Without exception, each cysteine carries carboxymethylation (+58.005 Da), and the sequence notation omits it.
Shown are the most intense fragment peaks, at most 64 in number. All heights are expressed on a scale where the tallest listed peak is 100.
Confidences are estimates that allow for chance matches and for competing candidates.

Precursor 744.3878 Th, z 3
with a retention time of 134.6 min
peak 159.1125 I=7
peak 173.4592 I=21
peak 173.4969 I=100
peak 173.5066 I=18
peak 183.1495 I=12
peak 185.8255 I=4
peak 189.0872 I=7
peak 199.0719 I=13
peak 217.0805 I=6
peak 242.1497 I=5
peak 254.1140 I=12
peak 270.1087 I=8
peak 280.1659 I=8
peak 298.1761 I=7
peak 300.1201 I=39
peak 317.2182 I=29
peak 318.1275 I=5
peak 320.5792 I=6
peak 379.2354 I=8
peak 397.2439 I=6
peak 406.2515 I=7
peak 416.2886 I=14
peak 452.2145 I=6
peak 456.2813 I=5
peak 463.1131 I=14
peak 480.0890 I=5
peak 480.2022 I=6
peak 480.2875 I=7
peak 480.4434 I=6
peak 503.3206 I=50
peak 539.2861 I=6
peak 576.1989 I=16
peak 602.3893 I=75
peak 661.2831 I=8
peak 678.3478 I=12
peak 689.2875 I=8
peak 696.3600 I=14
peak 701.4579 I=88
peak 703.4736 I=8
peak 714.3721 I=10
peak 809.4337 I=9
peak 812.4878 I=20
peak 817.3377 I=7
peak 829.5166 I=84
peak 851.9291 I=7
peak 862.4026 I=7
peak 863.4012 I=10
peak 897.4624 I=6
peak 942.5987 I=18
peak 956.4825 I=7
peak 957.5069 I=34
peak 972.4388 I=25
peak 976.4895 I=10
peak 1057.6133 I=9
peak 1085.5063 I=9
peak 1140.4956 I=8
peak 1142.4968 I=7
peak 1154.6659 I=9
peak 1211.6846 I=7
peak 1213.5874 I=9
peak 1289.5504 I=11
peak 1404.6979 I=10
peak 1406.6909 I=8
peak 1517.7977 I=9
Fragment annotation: no assignments
Candidate: no reliable match

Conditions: Taxonomy: Sus scrofa. The sample: material: small intestinal submucosa; treatment: decellularized (commercial). Enzyme used for proteolysis: trypsin. These spectra were measured on Orbitrap Fusion.